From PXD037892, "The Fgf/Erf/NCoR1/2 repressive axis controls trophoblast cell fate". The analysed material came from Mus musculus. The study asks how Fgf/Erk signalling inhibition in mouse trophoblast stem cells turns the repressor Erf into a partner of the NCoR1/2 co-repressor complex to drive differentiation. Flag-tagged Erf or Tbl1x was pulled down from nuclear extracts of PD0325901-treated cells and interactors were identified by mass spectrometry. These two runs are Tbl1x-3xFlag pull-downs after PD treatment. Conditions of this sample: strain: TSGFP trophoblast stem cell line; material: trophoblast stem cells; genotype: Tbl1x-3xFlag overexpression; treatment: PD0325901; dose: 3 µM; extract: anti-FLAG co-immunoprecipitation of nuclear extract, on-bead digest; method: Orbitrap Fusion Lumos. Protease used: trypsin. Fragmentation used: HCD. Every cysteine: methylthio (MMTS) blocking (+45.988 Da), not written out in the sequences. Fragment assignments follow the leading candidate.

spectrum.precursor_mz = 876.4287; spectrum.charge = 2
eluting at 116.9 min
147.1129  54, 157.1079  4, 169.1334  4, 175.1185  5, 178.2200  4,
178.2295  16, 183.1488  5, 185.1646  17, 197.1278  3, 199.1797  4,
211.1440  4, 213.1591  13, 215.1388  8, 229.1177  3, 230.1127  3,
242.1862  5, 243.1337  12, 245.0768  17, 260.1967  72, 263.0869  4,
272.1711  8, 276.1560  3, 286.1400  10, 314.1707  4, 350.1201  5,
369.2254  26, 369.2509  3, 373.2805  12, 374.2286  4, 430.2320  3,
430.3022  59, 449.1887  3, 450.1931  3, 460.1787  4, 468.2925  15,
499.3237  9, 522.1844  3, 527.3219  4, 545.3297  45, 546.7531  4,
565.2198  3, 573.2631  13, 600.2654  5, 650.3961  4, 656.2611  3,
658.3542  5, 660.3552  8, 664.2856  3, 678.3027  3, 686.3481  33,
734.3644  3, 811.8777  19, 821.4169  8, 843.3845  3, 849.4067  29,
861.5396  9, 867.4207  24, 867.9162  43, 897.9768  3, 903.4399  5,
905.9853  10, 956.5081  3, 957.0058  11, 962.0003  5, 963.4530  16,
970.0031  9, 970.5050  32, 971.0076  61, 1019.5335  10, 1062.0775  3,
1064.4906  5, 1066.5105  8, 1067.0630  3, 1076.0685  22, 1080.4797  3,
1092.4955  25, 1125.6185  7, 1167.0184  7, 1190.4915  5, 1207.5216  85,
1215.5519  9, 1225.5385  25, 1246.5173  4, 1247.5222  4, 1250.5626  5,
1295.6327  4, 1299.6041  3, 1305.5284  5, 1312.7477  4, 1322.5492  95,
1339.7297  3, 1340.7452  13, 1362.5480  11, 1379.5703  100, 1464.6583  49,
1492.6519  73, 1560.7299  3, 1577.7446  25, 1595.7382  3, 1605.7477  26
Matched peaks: 147.1129 y1 +K, 260.1967 y2 +I, 373.2805 y3 +I, 430.3022 y4 +G, 545.3297 y5 +N(deam), 660.3552 y6 +D, 903.4399 y8 +NE, 1066.5105 y9 +Y, 1595.7382 y14, 460.1787 b4, 573.2631 b5 +I, 686.3481 b6 +I, 849.4067 b7 +Y, 963.4530 b8 +N, 1092.4955 b9 +E, 546.7531 b9^2+, 1207.5216 b10 +D, 1322.5492 b11 +N(deam), 1379.5703 b12 +G, 1492.6519 b13 +I, 1605.7477 b14 +I, 242.1862 y2-H2O, 1577.7446 y14-H2O, 1190.4915 b10-NH3, 1305.5284 b11-NH3, 1362.5480 b12-NH3, 658.3542 a6, 821.4169 a7, 1464.6583 a13, 867.4207 precursor-H2O^2+, 867.9162 precursor-NH3^2+, 245.0768 internal ED, 263.0869 internal CI, 286.1400 internal N(deam)GI, 522.1844 internal YNED
Interpretation: RGPCIIYNEDN(deam)GIIK
Estimated confidence: confident
Other candidates: -
Monoisotopic mass: 1750.8382 Da; Mass error: +2.6 ppm; Cleavages seen: 12 of 14; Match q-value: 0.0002; Taxon: Mus musculus; Measured neutral mass: 1750.843 Da